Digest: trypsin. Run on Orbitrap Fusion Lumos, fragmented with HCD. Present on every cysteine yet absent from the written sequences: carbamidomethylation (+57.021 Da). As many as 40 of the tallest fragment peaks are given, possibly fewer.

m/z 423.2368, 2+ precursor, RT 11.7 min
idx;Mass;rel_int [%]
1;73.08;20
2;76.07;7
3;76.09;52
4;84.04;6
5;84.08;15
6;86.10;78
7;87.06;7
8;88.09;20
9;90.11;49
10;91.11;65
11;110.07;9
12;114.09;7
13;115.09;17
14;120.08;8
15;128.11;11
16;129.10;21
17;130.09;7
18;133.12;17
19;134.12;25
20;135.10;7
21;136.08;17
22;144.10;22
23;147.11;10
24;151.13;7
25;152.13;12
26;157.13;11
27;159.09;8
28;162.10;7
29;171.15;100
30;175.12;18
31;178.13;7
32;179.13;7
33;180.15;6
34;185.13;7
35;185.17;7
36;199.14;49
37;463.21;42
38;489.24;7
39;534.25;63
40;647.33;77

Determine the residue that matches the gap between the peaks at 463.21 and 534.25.
The distance between the peaks is 71.04, which fits the residue mass of alanine (A), 71.04.

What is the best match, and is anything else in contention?
  VVLAGACR (prob. 0.98)

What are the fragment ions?
  86.10 Imm-L/I
  157.13 internal LA-CO
  171.15 a2
  175.12 y1
  185.13 internal LA
  199.14 b2
  463.21 y4
  534.25 y5
  647.33 y6